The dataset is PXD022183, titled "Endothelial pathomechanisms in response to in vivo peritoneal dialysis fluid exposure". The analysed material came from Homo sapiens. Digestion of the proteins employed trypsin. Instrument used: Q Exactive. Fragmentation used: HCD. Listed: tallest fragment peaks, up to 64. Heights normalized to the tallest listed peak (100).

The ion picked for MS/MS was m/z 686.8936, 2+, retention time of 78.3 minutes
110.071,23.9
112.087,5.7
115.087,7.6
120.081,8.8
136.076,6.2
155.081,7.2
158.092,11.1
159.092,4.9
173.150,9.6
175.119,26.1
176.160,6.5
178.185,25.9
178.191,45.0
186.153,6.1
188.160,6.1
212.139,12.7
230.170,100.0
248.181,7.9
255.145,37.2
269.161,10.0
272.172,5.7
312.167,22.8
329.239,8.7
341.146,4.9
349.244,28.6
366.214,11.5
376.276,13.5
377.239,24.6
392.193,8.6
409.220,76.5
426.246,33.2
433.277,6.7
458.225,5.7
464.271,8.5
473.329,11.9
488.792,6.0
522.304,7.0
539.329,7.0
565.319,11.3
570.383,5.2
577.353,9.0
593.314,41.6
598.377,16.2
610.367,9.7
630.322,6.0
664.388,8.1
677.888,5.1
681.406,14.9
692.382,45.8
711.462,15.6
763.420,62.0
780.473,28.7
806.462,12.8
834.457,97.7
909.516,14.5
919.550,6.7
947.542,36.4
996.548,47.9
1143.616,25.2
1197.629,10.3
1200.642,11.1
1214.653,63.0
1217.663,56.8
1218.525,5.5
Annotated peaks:
175.119: y1+ +R
272.172: y2+ +P
426.246: y4+ +PG
539.329: y5+ +L
610.367: y6+ +A
681.406: y7+ +A
780.473: y8+ +V
909.516: y9+ +E
996.548: y10+ +S
377.239: b1+ +(tmt)-F
464.271: b2+ +S
593.314: b3+ +E
692.382: b4+ +V
763.420: b5+ +A
834.457: b6+ +A
947.542: b7+ +L
158.092: y1-NH3+
255.145: y2-NH3+
312.167: y3-NH3+
409.220: y4-NH3+
522.304: y5-NH3+
349.244: a1+
565.319: a3+
664.388: a4+
806.462: a6+
919.550: a7+
677.888: precursor-H2O++
155.081: internal PG
112.087: imm R-NH3
120.081: imm F
230.170: tag ion
Candidate: (tmt)-FSEVAALPGPR [0.99]
Elemental formula: C60[13C]4H102N15[15N]O17
Calculated monoisotopic mass: 1371.7713 Da
Precursor error: +1.0 ppm
Backbone bonds with an ion: 9 of 10
Species: Homo sapiens